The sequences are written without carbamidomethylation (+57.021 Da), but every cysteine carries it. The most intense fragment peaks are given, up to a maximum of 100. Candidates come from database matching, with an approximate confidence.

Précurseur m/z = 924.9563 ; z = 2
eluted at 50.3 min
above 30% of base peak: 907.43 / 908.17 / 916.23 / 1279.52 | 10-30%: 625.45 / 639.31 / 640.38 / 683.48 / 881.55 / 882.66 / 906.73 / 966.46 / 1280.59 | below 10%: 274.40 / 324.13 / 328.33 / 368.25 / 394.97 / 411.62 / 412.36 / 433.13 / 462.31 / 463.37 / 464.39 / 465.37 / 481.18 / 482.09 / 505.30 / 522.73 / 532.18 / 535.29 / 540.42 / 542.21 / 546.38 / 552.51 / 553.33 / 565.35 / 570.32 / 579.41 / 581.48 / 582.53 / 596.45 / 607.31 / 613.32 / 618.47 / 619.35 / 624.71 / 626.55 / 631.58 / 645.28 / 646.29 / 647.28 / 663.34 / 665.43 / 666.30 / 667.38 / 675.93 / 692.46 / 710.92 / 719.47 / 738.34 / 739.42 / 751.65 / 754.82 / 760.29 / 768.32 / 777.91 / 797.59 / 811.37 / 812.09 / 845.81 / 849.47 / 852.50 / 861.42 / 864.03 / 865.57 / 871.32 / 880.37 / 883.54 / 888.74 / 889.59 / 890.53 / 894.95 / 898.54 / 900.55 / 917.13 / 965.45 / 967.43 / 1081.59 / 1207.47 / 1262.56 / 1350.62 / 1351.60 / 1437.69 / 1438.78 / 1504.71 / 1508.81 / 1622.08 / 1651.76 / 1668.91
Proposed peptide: QVLASAPTDNNLCHFR(+6.02) (confidence 99%)
PTMs: a heavy SILAC label on R16 | Chemical formula: C72[13C]6H123N25O25S | Backbone bonds with an ion: 10 of 15 | Species: Mus musculus | Stretches of unproven order: Q1-V2, P7-T8, N11-L12, H14-R16
Peaks accounted for: 324.13 [b3-NH3+], 465.37 [y3+], 481.18 [b5-H2O+], 482.09 [b5-NH3+], 552.51 [b6-H2O+], 625.45 [y4+], 626.55 [y4+ 13C], 639.31 [a7+], 640.38 [y10++], 675.93 [y11++], 719.47 [y12++], 754.82 [y13++], 811.37 [y14++], 852.50 [y6+], 865.57 [b9-H2O+], 916.23 [precursor-H2O++], 966.46 [y7+], 967.43 [y7+ 13C], 1081.59 [y8+], 1207.47 [b12-NH3+], 1262.56 [y10-NH3+], 1279.52 [y10+], 1280.59 [y10+ 13C], 1350.62 [y11+], 1351.60 [y11+ 13C], 1437.69 [y12+], 1438.78 [y12+ 13C], 1504.71 [b14-NH3+], 1508.81 [y13+], 1651.76 [b15-NH3+]

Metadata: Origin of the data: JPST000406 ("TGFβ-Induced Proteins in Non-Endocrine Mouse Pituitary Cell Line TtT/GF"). Sample origin: Mus musculus. Recorded for this sample: strain: TtT/GF; material: cultured cells; silac mix: vehicle (light) and TGFβ (heavy); fraction: fraction 14. Protease for the digest: trypsin. MS used: LTQ Orbitrap. Fragment m/z values are accurate only to about 0.5.